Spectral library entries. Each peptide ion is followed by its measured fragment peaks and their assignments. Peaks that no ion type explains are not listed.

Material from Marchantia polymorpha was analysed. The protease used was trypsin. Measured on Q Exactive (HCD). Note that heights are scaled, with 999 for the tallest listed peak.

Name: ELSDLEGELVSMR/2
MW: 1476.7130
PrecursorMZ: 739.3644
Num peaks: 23
102.055 112 a1
175.119 213 y1
201.124 153 int(LS)
203.066 109 int(SD)
215.139 956 a2
225.123 240 b2-H2O
229.119 83 int(DL)
243.134 382 b2
312.156 163 b3-H2O
316.150 149 int(LSD)
393.192 456 y3
427.183 495 b4-H2O
445.192 180 b4
492.261 199 y4
540.265 88 b5-H2O
605.347 282 y5
734.393 103 y6
791.409 999 y7
902.445 106 y8-H2O
920.452 779 y8
1033.536 252 y9
1148.562 155 y10
1235.598 400 y11
Conf.: 0.99

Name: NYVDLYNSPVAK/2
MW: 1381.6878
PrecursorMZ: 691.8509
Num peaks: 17
129.103 418 y1-H2O
130.087 116 y1-NH3
136.076 566 Imm-Y
147.113 185 y1
171.113 139 int(VA)
200.141 132 y2-H2O
201.126 254 y2-NH3
218.151 140 y2
250.119 999 a2
278.115 401 b2
377.184 269 b3
414.272 229 y4
501.302 148 y5
615.349 134 y6
778.410 206 y7
1006.515 449 y9
1105.600 376 y10
Conf.: 0.99